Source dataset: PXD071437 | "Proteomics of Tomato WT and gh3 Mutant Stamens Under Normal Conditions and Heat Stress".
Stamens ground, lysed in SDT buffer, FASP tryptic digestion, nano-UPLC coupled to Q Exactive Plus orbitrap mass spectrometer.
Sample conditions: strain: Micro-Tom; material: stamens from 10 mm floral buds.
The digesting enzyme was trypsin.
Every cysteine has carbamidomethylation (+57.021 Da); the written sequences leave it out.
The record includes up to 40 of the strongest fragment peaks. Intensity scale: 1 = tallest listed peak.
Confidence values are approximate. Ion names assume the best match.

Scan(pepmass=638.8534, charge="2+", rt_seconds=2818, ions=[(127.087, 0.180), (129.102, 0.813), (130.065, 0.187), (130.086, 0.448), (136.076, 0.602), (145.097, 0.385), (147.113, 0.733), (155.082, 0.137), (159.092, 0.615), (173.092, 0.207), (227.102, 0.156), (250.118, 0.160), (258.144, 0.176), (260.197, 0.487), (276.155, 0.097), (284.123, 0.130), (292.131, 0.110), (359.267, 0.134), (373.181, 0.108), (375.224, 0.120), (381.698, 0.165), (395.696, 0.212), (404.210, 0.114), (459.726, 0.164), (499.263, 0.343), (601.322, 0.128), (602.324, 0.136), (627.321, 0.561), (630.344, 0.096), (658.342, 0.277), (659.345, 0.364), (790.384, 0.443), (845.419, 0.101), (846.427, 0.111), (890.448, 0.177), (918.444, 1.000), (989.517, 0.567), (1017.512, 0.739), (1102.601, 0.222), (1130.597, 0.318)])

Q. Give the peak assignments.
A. [(147.113, "y1 +K"), (260.197, "y2 +L"), (359.267, "y3 +V"), (499.263, "b4"), (627.321, "b5 +Q"), (790.384, "b6 +Y"), (395.696, "b6++"), (918.444, "b7 +Q"), (459.726, "b7++"), (1017.512, "b8 +V"), (1130.597, "b9 +L"), (129.102, "y1-H2O"), (130.086, "y1-NH3"), (890.448, "a7"), (989.517, "a8"), (1102.601, "a9"), (630.344, "precursor-NH3++"), (292.131, "QY internal"), (136.076, "imm(Y)")]

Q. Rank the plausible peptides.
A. NRLDQYQVLK (prob. 99%)